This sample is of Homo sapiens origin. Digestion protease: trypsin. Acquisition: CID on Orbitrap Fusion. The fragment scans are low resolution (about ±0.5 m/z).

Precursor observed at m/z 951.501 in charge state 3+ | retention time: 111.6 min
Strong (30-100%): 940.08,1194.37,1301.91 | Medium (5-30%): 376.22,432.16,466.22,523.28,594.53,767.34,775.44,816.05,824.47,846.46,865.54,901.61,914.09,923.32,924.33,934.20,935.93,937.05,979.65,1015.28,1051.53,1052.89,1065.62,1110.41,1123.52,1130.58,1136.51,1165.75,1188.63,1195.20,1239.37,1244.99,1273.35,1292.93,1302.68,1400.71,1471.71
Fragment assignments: y1 +K[+229.1629] at 376.22 | y2 +F at 523.28 | y3 +A at 594.53 | y5 +TE at 824.47 | y7 +QV at 1051.53 | y8 +H at 1188.63 | y14^2+ at 816.05 | y15^2+ +V at 865.54 | y17^2+ +LD at 979.65 | y18^2+ +F at 1052.89 | y19^2+ +N at 1110.41 | y21^2+ +PA at 1194.37 | y22^2+ +T at 1244.99 | y23^2+ +G at 1273.35 | y24^2+ +G at 1301.91 | b5 at 466.22 | b11 at 1123.52 | b19^2+ at 901.61 | b21^2+ +QV at 1015.28 | b22^2+ +T at 1065.62 | b24^2+ +EA at 1165.75 | b25^2+ +F at 1239.37 | y24-H2O^2+ at 1292.93 | y25^3+ or y16-H2O^2+ at 914.09 | y16^2+ or y6 at 923.32
Interpretation: LHGGTPANFLDVGGGATVHQVTEAFK[+229.1629]
How sure: near certain
Runners-up: -
Mods: a TMT 6/10/11-plex tag on K26 | Explained intensity: 65% | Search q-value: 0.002 | Protein: Succinate--CoA ligase [ADP-forming] subunit beta, mitochondrial (SUCLA2, Q9P2R7) | Protein positions: 337-362 | Residues whose order the peaks leave open: L1-H2, P6-A7, L10-D11, G13-V18, Q20-V21